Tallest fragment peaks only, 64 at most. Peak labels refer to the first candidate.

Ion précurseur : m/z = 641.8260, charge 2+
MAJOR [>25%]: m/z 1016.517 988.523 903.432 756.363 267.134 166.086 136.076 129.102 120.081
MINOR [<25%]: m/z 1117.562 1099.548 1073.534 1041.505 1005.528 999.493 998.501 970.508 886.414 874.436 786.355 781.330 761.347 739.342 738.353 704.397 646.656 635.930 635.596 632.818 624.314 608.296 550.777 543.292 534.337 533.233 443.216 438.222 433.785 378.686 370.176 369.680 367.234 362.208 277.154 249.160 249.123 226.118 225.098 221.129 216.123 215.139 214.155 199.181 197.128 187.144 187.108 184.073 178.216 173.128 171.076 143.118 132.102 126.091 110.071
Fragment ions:
  166.086 y1 +F
  267.134 y2 +T
  1041.505 y8
  756.363 b6
  378.686 b6²⁺
  903.432 b7 +F
  1016.517 b8 +L
  1117.562 b9 +T
  249.123 y2-H2O
  362.208 y3-H2O
  624.314 b5-NH3
  738.353 b6-H2O
  739.342 b6-NH3
  369.680 b6-H2O²⁺
  370.176 b6-NH3²⁺
  886.414 b7-NH3
  443.216 b7-H2O²⁺
  998.501 b8-H2O
  999.493 b8-NH3
  1099.548 b9-H2O
  550.777 b9-NH3²⁺
  214.155 a2
  988.523 a8
  632.818 p-H2O²⁺
  187.144 int. LT-CO
  197.128 int. LT-H2O
  215.139 int. LT
  120.081 immonium F
Candidate sequences:
1. QIRNEDFLTF 75%
2. other 25%

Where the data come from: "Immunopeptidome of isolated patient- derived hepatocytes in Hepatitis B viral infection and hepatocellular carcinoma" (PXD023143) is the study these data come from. This sample is of Homo sapiens origin. Conditions of this sample: extract: HLA-I bound peptides (immunoprecipitation). The peptides were measured without protease digestion. For these measurements the instrument was Orbitrap Fusion Lumos and fragmentation was done by HCD.